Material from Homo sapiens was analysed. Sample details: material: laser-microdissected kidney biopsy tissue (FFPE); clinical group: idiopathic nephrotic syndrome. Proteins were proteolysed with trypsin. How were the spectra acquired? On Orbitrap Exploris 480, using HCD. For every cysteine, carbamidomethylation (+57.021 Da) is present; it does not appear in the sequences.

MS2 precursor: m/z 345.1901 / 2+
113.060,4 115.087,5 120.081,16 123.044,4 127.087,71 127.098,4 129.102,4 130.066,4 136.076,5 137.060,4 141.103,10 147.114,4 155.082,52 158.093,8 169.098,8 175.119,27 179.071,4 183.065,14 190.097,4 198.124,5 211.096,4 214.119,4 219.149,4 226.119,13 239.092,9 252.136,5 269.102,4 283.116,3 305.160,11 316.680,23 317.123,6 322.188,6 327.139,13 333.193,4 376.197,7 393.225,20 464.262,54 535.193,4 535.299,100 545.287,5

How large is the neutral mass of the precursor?
688.366 Da; that is (m/z − 1.00728) times 2.

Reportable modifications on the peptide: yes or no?
No reportable modification.

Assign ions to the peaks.
120.081 (F immonium), 127.087 (a2), 141.103 (internal PA-CO), 155.082 (b2), 158.093 (y1-NH3), 169.098 (internal PA), 175.119 (y1), 198.124 (a3), 214.119 (internal AAA), 226.119 (b3), 305.160 (y2-NH3), 316.680 (y6²⁺), 322.188 (y2), 376.197 (y3-NH3), 393.225 (y3), 464.262 (y4), 535.299 (y5)

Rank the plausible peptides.
GPAAAFR 99%

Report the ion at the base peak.
Ion y5 is the peak at m/z 535.299: the last 5 residues (AAAFR), charge 1+.

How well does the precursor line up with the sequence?
Computed m/z 345.1901, giving 0.0 ppm error.

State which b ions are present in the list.
b2 and b3.